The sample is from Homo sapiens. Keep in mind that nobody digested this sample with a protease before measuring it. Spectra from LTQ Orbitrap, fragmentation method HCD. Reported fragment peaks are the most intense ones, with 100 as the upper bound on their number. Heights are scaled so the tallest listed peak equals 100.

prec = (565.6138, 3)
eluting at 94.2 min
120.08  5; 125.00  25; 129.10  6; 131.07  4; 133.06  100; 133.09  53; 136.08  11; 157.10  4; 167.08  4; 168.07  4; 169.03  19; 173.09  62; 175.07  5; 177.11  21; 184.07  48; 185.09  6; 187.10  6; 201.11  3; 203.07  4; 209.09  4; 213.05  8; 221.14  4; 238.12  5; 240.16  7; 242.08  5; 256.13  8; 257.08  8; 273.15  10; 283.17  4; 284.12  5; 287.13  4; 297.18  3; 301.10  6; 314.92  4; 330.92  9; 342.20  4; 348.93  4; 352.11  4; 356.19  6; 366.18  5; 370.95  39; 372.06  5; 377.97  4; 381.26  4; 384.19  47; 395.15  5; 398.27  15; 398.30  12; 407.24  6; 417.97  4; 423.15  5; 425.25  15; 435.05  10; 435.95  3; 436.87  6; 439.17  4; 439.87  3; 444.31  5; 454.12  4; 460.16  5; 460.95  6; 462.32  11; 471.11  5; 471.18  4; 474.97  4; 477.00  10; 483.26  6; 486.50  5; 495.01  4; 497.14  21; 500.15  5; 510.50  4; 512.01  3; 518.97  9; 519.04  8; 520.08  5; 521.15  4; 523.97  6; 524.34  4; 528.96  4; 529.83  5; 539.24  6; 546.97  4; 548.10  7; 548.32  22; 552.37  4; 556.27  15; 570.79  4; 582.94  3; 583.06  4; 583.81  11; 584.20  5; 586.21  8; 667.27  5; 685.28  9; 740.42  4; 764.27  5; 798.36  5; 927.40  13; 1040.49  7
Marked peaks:
173.09	y2 +PG
556.27	y6
203.07	b2 +DS
423.15	b4 +GY
586.21	b5 +Y
685.28	b6 +V
798.36	b7 +L
927.40	b8 +E
1040.49	b9 +L
284.12	y3-NH3
539.24	y6-NH3
242.08	b3-H2O
667.27	b6-H2O
175.07	a2
395.15	a4
136.08	imm Y
Match: DSGYYVLELVPSAQPG - secure
PTMs: none | Formula: C77H115N17O26 | Intensity explained: 17% | Observed mass: 1693.820 Da